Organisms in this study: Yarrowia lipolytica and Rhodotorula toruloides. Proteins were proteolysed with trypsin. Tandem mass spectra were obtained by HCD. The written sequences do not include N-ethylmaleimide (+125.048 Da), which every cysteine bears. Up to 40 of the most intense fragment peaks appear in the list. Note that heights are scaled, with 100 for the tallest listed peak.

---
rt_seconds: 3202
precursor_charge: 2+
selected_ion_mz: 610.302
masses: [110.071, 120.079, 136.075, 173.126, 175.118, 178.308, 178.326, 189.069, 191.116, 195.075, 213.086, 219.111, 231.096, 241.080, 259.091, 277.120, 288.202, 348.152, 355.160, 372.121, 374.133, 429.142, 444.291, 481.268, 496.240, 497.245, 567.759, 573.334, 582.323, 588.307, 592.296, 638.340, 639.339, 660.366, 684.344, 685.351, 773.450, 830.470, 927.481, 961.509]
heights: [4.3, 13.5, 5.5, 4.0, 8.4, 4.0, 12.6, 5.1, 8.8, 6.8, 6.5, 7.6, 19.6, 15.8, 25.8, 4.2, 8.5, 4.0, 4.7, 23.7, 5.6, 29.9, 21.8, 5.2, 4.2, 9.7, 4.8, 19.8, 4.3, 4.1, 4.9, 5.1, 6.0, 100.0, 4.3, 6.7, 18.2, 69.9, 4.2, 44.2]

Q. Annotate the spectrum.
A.
y1 +R: 175.118
y2 +L: 288.202
y4 +GV: 444.291
y5 +E: 573.334
y6 +S: 660.366
y7 +L: 773.450
y8 +G: 830.470
y9 +M: 961.509
b2 +EE: 259.091
b2-H2O: 241.080
b3-H2O: 372.121
b4-H2O: 429.142
a2: 231.096
int MG: 189.069

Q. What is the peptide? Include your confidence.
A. EEMGLSEGVLR
Est. probability: 0.99